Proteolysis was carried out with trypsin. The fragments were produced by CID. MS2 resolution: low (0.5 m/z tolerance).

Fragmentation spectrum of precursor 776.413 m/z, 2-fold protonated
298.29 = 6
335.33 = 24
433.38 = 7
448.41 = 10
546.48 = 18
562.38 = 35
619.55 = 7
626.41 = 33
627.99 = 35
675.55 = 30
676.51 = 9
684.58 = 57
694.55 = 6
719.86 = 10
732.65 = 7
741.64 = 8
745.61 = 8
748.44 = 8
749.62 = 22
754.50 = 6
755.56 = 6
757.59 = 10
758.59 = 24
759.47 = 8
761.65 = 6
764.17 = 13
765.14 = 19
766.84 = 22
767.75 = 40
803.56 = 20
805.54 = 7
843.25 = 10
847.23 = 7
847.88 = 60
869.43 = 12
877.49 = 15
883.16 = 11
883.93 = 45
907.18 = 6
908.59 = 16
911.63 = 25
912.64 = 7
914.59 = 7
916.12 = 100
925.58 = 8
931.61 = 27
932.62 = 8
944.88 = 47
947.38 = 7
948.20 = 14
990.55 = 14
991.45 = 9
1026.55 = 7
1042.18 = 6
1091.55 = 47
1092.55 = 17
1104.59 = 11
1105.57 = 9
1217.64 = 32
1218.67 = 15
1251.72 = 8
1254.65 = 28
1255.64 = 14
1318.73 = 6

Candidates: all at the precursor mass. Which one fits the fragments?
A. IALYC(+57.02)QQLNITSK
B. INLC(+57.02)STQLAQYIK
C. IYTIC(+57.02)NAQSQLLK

The answer is A. Matching the b and y ions to the spectrum gives 19 for A, 1 for B and 2 for C.

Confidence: 99%
Peaks accounted for: b3 298.29; y3 335.33; a4 433.38; y4 448.41; y9 2+ 546.48; y5 562.38; y10 2+ 627.99; y6 675.55; y6 iso1 676.51; y11 2+ 684.58; y12 2+ 719.86; b6 749.62; p-H2O 2+ 767.75; y7 803.56; b7 877.49; y8-NH3 914.59; y8 931.61; y8 iso1 932.62; b8 990.55; b8 iso1 991.45; y9 1091.55; y9 iso1 1092.55; b9 1104.59; b9 iso1 1105.57; b10 1217.64; b10 iso1 1218.67; y10 1254.65; y10 iso1 1255.64; b11 1318.73